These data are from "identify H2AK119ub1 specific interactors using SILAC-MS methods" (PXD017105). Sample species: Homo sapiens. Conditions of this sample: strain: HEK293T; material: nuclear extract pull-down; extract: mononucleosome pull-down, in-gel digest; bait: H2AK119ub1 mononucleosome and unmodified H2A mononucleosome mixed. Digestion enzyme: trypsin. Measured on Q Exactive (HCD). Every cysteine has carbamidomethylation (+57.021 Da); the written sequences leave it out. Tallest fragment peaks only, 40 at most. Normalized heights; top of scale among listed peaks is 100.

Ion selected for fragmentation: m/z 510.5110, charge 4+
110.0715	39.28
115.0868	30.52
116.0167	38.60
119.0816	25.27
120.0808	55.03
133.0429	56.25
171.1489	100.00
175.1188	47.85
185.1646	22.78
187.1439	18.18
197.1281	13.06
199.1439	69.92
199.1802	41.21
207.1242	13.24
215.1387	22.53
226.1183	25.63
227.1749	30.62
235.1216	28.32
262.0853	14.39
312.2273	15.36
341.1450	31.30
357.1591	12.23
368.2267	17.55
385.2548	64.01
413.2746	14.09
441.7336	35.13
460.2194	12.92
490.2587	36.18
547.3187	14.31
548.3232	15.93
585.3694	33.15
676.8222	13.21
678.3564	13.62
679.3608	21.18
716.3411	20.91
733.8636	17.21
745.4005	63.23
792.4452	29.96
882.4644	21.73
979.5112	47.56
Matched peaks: 175.12 is y1 +R | 385.25 is y3 +PL | 585.37 is y5 +SI | 745.40 is y6 +C | 882.46 is y7 +H | 441.73 is y7^2 | 979.51 is y8 +P | 490.26 is y8^2 | 733.86 is y12^2 | 199.14 is b2 +VV | 312.23 is b3 +I | 413.27 is b4 +T | 368.23 is y3-NH3 | 676.82 is y11-NH3^2 | 171.15 is a2 | 187.14 is int(IT-CO) | 197.13 is int(IT-H2O) | 215.14 is int(IT) | 226.12 is int(PQ) | 262.09 is int(TC) | 341.15 is int(PQD) | 110.07 is imm. H | 120.08 is imm. F | 133.04 is imm. C(cam)
Peptide: VVITCPQDFPHCSIPLR
Assignment confidence: almost certain, 99%
Close rivals: none close
Elemental formula: C90H143N25O25S2
Monoisotopic mass: 2038.0128 Da
Mass error: +1.0 ppm
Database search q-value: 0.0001
Species: Homo sapiens
Measured neutral mass: 2038.015 Da
Order not fixed by the main ion series: P6-F9, S13-I14, P15-L16